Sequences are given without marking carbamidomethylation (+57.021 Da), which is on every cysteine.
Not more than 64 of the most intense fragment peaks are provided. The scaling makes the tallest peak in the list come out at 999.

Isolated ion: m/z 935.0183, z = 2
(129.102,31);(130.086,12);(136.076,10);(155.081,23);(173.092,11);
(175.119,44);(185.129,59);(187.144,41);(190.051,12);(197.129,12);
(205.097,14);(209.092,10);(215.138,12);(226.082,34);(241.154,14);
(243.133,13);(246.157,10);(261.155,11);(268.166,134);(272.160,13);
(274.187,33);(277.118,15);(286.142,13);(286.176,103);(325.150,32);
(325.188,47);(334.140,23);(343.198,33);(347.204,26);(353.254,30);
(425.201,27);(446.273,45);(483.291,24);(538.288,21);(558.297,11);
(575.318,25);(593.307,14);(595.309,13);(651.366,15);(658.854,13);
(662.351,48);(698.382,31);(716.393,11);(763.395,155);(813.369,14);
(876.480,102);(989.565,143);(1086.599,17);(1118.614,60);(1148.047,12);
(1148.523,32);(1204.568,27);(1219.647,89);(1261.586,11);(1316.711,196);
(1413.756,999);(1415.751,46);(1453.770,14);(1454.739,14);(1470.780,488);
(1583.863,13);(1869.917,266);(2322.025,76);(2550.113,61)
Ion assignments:
  175.119 y(1)
  246.157 y(2)
  347.204 y(3)
  446.273 y(4)
  575.318 y(5)
  662.351 y(6)
  763.395 y(7)
  876.480 y(8)
  989.565 y(9)
  1118.614 y(10)
  1219.647 y(11)
  1316.711 y(12)
  658.854 y(12) 2+
  1413.756 y(13)
  1470.780 y(14)
  1583.863 y(15)
  185.129 b(2)
  286.176 b(3)
  558.297 y(5)-NH3
  698.382 y(13)-H2O 2+
  1453.770 y(14)-NH3
  268.166 b(3)-H2O
  155.081 internal-GP
  173.092 internal-AT
  187.144 internal-TI-CO
  197.129 internal-TI-H2O
  215.138 internal-TI
  243.133 internal-EL
  272.160 internal-TIG
  343.198 internal-ATIG
  425.201 internal-PPTE
  538.288 internal-PPTEL
Assignment: LATIGPPTELITSEVTAR (confident, 99%)
PTMs: none | Formula: C82H141N21O28 | Matched intensity: 75% | Cleavages seen: 16 of 17 | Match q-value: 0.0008 | Protein: Collagen alpha-1(XIV) chain (Col14a1, Q80X19) | Measured neutral mass: 1868.022 Da

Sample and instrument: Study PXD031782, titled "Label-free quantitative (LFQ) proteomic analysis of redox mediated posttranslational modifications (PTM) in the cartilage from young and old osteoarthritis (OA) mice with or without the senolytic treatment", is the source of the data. The sample material stems from Mus musculus. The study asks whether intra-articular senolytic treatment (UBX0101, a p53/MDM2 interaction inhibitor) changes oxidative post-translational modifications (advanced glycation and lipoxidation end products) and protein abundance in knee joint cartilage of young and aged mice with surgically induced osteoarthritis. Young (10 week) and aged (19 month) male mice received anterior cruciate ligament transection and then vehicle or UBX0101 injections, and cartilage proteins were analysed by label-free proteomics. Conditions of this sample: strain: C57BL/6; material: knee joint cartilage; health: osteoarthritis (anterior cruciate ligament transection). Digestion protease: trypsin. The instrument used was Q Exactive HF.